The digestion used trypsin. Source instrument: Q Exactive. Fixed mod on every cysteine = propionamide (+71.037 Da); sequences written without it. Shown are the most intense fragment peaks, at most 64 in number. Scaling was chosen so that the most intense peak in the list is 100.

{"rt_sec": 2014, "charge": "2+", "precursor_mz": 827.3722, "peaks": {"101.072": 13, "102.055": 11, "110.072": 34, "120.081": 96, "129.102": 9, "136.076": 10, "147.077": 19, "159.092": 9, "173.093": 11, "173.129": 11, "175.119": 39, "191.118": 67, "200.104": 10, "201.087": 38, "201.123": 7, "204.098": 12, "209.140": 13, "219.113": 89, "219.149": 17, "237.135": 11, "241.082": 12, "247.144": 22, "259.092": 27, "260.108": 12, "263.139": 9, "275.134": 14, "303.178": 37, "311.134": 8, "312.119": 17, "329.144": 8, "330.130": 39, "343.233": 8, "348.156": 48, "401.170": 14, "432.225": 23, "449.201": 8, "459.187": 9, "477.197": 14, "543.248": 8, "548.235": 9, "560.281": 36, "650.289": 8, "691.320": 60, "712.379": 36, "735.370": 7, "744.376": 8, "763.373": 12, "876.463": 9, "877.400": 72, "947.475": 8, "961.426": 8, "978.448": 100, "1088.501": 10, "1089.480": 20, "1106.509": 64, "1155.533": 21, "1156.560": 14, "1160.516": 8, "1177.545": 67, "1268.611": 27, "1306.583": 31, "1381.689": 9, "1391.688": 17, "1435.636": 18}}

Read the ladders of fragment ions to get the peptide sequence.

The precursor ion (m/z 827.3722, charge 2+) has a neutral mass of 1652.730 Da.

In the y series, reading runs from the C-terminus and begins at water plus a proton (19.018):
y1 175.119: +156.101 = R
y2 303.178: +128.059 = Q
y3 432.225: +129.047 = E
y4 560.281: +128.056 = Q
y5 691.320: +131.039 = M
y6 877.400: +186.080 = W
y7 978.448: +101.048 = T
y8 1106.509: +128.061 = Q
y9 1177.545: +71.036 = A
y10 1306.583: +129.038 = E
y11 1435.636: +129.053 = E
Last y -> MH+ (whole peptide): 218.10 = possibly A + F (order not shown)

b series read N-terminus first; origin at a proton (1.007):
b2 219.113: +218.106 = possibly A + F (order not shown)
b3 348.156: +129.043 = E
b4 477.197: +129.041 = E
b5 548.235: +71.038 = A

Together the steps give (218.106 Da)EEAQTWMQEQR, with each open stretch written as its mass.

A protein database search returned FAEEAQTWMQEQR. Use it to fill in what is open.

The gap of 218.106 is FA, calculated 218.106.
Peptide mass: 1652.725 Da (calculated).

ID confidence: 99%
Ions assigned: y7 978.448, Imm-F 120.081, b2 219.113, y6 877.400, y9 1177.545, a2 191.118, y8 1106.509, y5 691.320, b3 348.156, y1 175.119, AEE internal 330.130, AE internal 201.087, y2 303.178, y4 560.281, y10 1306.583, EE internal 259.092, y3 432.225, y8-NH3 1089.480, y11 1435.636, AEE-H2O internal 312.119, b4 477.197, AEEA internal 401.170, Imm-Q 101.072, EE-H2O internal 241.082, MQ internal 260.108, Imm-E 102.055, AE-CO internal 173.093, y8-H2O 1088.501, AQ internal 200.104, b4-H2O 459.187, Imm-W 159.092, b5 548.235, y9-NH3 1160.516, EAQ internal 329.144, EAQ-H2O internal 311.134, y4-NH3 543.248, a4 449.201, y7-NH3 961.426